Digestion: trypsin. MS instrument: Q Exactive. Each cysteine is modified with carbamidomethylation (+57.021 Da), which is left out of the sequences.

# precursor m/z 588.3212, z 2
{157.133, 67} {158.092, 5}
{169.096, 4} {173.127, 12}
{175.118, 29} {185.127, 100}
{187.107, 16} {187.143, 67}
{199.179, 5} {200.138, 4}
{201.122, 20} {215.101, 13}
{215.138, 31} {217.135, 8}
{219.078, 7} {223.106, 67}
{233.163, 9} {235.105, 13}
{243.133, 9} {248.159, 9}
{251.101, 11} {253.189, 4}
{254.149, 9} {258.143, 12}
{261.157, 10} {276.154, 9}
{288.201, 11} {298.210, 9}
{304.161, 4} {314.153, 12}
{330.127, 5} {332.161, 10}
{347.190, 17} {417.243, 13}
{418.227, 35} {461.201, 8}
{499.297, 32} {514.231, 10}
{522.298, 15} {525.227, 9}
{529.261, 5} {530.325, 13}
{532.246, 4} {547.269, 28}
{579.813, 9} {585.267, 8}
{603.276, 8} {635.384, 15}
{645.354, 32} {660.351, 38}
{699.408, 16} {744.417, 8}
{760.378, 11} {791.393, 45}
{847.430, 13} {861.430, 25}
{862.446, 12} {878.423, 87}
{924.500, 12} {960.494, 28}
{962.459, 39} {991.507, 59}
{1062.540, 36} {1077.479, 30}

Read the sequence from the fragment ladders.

The precursor, m/z 588.3212 with charge state 2+, has neutral mass 1174.628 Da.

y series from the C-terminal end, starting value H2O + H+ (19.018):
y2 276.154: +257.136 = perhaps A + W, or E + K, or R + T (order unknown)
y3 347.190: +71.036 = A
y4 418.227: +71.037 = A
y5 547.269: +129.042 = E
y6 660.351: +113.082 = L/I
y7 791.393: +131.042 = M
y8 878.423: +87.030 = S
y9 991.507: +113.084 = L/I
y10 1062.540: +71.033 = A
Last y ion to whole peptide (MH+): 113.10 = L/I

With a proton (1.007) as the starting point, the b ladder from the N-terminus reads:
b2 185.127: +184.120 = perhaps A + L/I (order unknown)
b3 298.210: +113.083 = L/I

Sequence with mass gaps: LALSMLEAA{257.136}. L stands for leucine or isoleucine, which have the same mass.

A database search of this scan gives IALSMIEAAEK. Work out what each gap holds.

EK accounts for the 257.136 gap (calc. 257.138).
Total: 1174.627 Da calculated, 1174.628 Da from the precursor.

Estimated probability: 0.99
Peak labels:
- a2, 157.133
- int. LS-CO, 173.127
- b2, 185.127
- int. LS, 201.122
- int. IE-CO, 215.138
- int. SM, 219.078
- int. IE, 243.133
- y2-H2O, 258.143
- y2, 276.154
- b3, 298.210
- int. LSM-H2O, 314.153
- int. LSM, 332.161
- y3, 347.190
- y4, 418.227
- int. SMIE, 461.201
- y5-H2O, 529.261
- y5, 547.269
- y6, 660.351
- y7, 791.393
- y8, 878.423
- y9, 991.507
- y10, 1062.540